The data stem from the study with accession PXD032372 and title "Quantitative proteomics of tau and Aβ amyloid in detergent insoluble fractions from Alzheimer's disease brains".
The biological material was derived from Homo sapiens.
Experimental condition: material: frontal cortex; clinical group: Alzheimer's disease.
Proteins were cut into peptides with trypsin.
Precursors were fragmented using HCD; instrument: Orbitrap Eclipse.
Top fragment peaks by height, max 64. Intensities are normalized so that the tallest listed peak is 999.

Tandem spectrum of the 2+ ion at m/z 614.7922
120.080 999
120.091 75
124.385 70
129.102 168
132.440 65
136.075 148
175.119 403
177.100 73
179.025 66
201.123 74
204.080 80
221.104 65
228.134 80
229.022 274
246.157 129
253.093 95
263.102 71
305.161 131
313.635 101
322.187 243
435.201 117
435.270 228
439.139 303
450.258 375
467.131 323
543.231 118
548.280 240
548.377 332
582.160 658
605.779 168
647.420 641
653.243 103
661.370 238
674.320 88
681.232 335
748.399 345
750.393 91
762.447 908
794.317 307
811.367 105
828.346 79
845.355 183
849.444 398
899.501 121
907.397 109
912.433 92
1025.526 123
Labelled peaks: imm F = 120.080, y1 = 175.119, int HD = 253.093, y2-NH3 = 305.161, y2 = 322.187, y3 = 435.270, a4 = 439.139, y7^2 = 450.258, b4 = 467.131, b5 = 582.160, p-H2O^2 = 605.779, y5 = 647.420, b6 = 681.232, y6 = 762.447, b7 = 794.317, y7 = 899.501, b8 = 907.397
Hits:
* C(+39.99)GEHDVLIFR 0.70
* something else 0.30